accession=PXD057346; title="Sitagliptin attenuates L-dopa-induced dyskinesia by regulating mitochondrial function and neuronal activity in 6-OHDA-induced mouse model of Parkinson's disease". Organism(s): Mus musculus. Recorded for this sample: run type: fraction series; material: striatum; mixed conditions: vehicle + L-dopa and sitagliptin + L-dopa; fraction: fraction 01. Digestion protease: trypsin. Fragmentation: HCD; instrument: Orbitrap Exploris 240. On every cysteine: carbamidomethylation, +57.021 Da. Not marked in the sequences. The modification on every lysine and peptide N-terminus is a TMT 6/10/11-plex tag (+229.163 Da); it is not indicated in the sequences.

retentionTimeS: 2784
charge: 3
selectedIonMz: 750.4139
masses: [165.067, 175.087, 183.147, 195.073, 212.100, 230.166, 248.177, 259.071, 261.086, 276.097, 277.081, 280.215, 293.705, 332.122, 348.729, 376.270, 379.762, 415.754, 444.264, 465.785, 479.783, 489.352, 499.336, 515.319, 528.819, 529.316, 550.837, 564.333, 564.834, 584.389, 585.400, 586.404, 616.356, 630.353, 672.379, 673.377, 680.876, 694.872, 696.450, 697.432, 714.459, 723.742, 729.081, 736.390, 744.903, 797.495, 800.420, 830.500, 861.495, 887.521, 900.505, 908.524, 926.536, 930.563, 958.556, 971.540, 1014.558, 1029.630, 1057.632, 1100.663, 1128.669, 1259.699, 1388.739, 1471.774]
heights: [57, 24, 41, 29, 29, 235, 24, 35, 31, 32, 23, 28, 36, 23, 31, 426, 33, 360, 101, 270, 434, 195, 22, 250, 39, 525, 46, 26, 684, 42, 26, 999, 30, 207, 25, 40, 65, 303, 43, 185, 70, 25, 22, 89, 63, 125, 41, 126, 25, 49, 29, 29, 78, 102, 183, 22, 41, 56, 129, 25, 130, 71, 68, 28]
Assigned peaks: 376.270 (y1 +K); 489.352 (y2 +L); 586.404 (y3 +P); 293.705 (y3^2); 714.459 (y4 +Q); 861.495 (y5 +M(ox)); 830.500 (b3 +KQD); 415.754 (b3^2); 887.521 (b4 +G); 444.264 (b4^2); 958.556 (b5 +A); 479.783 (b5^2); 1057.632 (b6 +V); 529.316 (b6^2); 1128.669 (b7 +A); 564.834 (b7^2); 1259.699 (b8 +M); 630.353 (b8^2); 1388.739 (b9 +E); 694.872 (b9^2); 696.450 (y4-H2O); 697.432 (y4-NH3); 797.495 (y5-CH4SO); 926.536 (y6-CH4SO); 1471.774 (b10-CH4SO); 930.563 (a5); 1029.630 (a6); 1100.663 (a7); 729.081 (precursor-CH4SO^3); 259.071 (int(EM(ox)-H2O)); 261.086 (int(ME)); 276.097 (int(M(ox)Q)); 277.081 (int(EM(ox))); 332.122 (int(AME)); 230.166 (cleaved tag)
Peptide call: KQDGAVAMEM(ox)QPLK [99%]
Modified residues: oxidation on M10
Calculated mass: 2248.2528 Da
Cleavages seen: 11 of 13
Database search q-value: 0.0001
Source protein: Calcium-transporting ATPase (Atp2b3, Q0VF55)
Residues: 322-335
Stretches of unproven order: K1-D3